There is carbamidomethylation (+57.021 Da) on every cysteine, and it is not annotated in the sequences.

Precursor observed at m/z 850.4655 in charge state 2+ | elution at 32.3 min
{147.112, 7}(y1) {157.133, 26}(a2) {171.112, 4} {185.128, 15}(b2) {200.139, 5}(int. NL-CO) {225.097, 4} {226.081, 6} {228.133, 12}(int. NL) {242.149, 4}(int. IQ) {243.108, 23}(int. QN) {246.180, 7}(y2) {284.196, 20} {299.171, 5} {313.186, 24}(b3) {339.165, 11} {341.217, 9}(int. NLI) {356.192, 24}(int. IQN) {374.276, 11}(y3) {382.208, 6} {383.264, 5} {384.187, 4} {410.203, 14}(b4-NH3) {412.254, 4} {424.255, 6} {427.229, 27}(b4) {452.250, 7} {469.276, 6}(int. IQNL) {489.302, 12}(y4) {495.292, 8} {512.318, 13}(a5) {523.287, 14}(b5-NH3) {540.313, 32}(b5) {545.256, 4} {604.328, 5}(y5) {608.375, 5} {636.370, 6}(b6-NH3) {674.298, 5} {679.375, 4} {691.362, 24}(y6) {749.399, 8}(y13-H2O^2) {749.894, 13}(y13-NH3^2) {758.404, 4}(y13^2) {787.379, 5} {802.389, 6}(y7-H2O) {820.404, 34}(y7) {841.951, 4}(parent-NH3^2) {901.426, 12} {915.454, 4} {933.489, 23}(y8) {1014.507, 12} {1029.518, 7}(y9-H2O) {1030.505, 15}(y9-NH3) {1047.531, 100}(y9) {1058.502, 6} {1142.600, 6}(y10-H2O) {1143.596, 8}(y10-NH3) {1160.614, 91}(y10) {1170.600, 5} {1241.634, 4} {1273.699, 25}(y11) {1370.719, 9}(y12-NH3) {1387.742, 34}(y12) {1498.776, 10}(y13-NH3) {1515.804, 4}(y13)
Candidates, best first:
* AIQNLINIESDDKVK (99%)
Mods: none | Theoretical neutral mass: 1698.9152 Da | Precursor error: +0.7 ppm | Matched intensity: 82% | Bonds covered: 13 of 14 | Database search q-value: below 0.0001 | Protein match: DNA gyrase subunit A (gyrA, A5FGR8) | Species: Flavobacterium johnsoniae

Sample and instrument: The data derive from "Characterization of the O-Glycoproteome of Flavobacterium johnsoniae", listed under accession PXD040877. The analysed material came from Flavobacterium johnsoniae UW101. Recorded for this sample: strain: UW101; extract: SDS-PAGE gel bands, trypsin digest. The protease used was trypsin. The experiment used Orbitrap Fusion Lumos as its mass spectrometer.